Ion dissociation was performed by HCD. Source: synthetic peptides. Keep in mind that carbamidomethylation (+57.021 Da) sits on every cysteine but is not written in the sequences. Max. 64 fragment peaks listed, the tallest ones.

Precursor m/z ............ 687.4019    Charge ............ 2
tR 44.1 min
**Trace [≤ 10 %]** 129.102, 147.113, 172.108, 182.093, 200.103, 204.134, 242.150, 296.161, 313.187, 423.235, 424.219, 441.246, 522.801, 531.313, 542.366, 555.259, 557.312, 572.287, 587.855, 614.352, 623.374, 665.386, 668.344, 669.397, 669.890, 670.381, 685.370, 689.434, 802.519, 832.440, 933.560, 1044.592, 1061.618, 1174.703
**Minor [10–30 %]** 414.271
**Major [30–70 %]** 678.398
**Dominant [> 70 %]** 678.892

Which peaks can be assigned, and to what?
129.102 = y1-H2O | 147.113 = y1 | 172.108 = a2 | 182.093 = b2-H2O | 200.103 = b2 | 204.134 = y2 | 242.150 = internal-LQ | 296.161 = b3-NH3 | 313.187 = b3 | 414.271 = y4 | 423.235 = b4-H2O | 424.219 = b4-NH3 | 441.246 = b4 | 522.801 = y9-NH3++ | 531.313 = y9++ | 542.366 = y5 | 555.259 = b5-NH3 | 572.287 = b5 | 587.855 = y10++ | 614.352 = b11++ | 623.374 = y11++ | 668.344 = b6-NH3 | 678.398 = precursor-H2O++ | 678.892 = precursor-NH3++ | 685.370 = b6 | 689.434 = y6 | 802.519 = y7 | 832.440 = b7 | 933.560 = y8 | 1044.592 = y9-NH3 | 1061.618 = y9 | 1174.703 = y10

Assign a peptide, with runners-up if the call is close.
QALQMLFKPLGK [99%]

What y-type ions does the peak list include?
y1, y2, y4, y5, y6, y7, y8, y9, y10 and y11.

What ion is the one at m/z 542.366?
m/z 542.366 is due to y5, that is, the last 5 residues (KPLGK), charge 1+.